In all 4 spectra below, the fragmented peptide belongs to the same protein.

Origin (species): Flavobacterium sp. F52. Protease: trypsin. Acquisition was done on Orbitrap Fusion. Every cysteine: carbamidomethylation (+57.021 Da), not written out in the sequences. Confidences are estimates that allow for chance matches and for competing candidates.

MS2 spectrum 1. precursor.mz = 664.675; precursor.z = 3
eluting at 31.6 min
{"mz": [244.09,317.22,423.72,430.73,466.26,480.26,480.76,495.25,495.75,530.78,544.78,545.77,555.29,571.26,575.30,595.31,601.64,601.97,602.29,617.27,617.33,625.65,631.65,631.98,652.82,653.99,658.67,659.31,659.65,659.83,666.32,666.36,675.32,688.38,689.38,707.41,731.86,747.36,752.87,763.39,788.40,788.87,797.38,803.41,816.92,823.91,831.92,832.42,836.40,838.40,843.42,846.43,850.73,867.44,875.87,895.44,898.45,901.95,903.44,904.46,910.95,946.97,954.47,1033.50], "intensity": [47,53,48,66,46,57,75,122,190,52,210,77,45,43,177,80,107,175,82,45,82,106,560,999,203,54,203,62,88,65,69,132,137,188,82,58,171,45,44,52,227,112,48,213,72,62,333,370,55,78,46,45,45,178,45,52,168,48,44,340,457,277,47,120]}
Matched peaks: [(317.22, "y3 +LGK"), (575.30, "y5 +EE"), (688.38, "y6 +I"), (803.41, "y7 +D"), (904.46, "y8 +T"), (1033.50, "y9 +E"), (752.87, "y13^2"), (816.92, "y14^2 +K"), (898.45, "y15^2 +Y"), (946.97, "y16^2 +P"), (631.65, "y16^3"), (846.43, "b7"), (423.72, "b7^2"), (480.26, "b8^2 +I"), (544.78, "b9^2 +E"), (595.31, "b10^2 +T"), (652.82, "b11^2 +D"), (838.40, "b14^2 +IEE"), (658.67, "precursor-H2O^3"), (747.36, "internal PYKKDD"), (631.98, "y16^3+i")]
Top candidate: VPYKKDDIETDIEELGK [very strong, 99%]

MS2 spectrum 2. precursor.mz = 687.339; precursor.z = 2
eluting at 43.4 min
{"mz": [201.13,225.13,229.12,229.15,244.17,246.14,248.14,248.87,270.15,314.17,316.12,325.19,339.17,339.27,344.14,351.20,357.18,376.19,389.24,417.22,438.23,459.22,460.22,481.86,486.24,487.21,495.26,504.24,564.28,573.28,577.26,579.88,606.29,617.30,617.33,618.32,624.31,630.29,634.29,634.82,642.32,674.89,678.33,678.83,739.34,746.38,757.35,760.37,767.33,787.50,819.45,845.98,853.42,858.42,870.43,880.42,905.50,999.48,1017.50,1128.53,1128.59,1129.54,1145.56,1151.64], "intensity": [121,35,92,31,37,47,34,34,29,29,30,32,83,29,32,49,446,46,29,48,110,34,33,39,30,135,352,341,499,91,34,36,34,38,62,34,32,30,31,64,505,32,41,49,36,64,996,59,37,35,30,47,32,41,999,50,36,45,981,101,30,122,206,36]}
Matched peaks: [(351.20, "y3 +GFK"), (438.23, "y4 +S"), (495.26, "y5 +G"), (642.32, "y6 +F"), (757.35, "y7 +D"), (870.43, "y8 +L"), (1017.50, "y9 +F"), (1145.56, "y10 +Q"), (573.28, "y10^2"), (229.12, "b2 +DL"), (357.18, "b3 +Q"), (504.24, "b4 +F"), (617.33, "b5 +L"), (624.31, "y6-H2O"), (739.34, "y7-H2O"), (853.42, "y8-NH3"), (999.48, "y9-H2O"), (1128.53, "y10-NH3"), (564.28, "y10-H2O^2"), (339.17, "b3-H2O"), (486.24, "b4-H2O"), (487.21, "b4-NH3"), (678.33, "precursor-H2O^2"), (678.83, "precursor-NH3^2"), (1129.54, "y10-NH3+i")]
Top candidate: DLQFLDFGSGFK [very strong, 99%]

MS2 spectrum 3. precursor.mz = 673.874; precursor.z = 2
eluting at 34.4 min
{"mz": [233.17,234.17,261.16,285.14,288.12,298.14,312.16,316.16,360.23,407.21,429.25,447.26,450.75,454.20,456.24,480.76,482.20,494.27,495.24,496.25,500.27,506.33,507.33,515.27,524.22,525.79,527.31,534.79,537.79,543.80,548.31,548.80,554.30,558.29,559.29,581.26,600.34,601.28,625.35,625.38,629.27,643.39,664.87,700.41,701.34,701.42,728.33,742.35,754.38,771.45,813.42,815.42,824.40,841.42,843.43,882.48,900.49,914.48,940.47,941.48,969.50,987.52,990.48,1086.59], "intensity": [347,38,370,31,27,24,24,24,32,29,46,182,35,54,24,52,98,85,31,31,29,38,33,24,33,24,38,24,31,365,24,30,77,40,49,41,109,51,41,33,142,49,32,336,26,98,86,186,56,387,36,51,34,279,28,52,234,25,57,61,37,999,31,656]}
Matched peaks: [(506.33, "y4"), (643.39, "y5 +H"), (700.41, "y6 +G"), (771.45, "y7 +A"), (900.49, "y8 +E"), (450.75, "y8^2"), (987.52, "y9 +S"), (494.27, "y9^2"), (1086.59, "y10 +V"), (543.80, "y10^2"), (600.34, "y11^2 +L"), (261.16, "b2 +FL"), (360.23, "b3 +V"), (447.26, "b4 +S"), (841.42, "b8"), (882.48, "y8-H2O"), (969.50, "y9-H2O"), (534.79, "y10-H2O^2"), (429.25, "b4-H2O"), (558.29, "b5-H2O"), (233.17, "a2"), (813.42, "a8"), (664.87, "precursor-H2O^2"), (285.14, "internal HF")]
Top candidate: FLVSEAGHFLVK [very strong, 99%]

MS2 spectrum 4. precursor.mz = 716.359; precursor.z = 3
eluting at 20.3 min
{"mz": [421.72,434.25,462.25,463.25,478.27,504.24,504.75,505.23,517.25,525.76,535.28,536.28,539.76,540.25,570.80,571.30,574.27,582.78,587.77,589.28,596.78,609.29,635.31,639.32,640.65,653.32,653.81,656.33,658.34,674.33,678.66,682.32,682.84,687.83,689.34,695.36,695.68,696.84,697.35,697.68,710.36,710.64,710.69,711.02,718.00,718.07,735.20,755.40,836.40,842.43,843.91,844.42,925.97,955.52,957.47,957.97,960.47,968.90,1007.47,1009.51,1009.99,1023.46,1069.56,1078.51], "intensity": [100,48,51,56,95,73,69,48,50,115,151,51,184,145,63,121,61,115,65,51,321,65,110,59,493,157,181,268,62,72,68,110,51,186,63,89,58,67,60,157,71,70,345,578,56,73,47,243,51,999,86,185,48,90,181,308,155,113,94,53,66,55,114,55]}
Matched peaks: [(656.33, "y6"), (755.40, "y7 +V"), (842.43, "y8 +S"), (421.72, "y8^2"), (955.52, "y9 +I"), (478.27, "y9^2"), (1069.56, "y10 +N"), (535.28, "y10^2"), (570.80, "y11^2 +A"), (960.47, "y19^2"), (640.65, "y19^3"), (462.25, "b4"), (836.40, "b8"), (1007.47, "b10 +GN"), (504.24, "b10^2"), (1078.51, "b11 +A"), (539.76, "b11^2"), (596.78, "b12^2 +N"), (653.32, "b13^2 +I"), (696.84, "b14^2 +S"), (957.47, "b19^2"), (587.77, "b12-H2O^2"), (687.83, "b14-H2O^2"), (434.25, "a4"), (710.36, "precursor-H2O^3"), (710.69, "precursor-NH3^3"), (711.02, "precursor-NH3^3+i"), (957.97, "b19^2+i")]
Top candidate: INPHVM[Oxidation]AGGNANISVGHIDSK [very strong, 99%]

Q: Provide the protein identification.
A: Diaminopimelate decarboxylase (lysA, A0ABY0LP54, Flavobacterium anhuiense).

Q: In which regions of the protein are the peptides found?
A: INPHVMAGGNANISVGHIDSK (157-177), DLQFLDFGSGFK (232-243), VPYKKDDIETDIEELGK (244-260), FLVSEAGHFLVK (286-297).

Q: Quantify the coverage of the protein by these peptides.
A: Sequence coverage: 62/430 residues, 14%.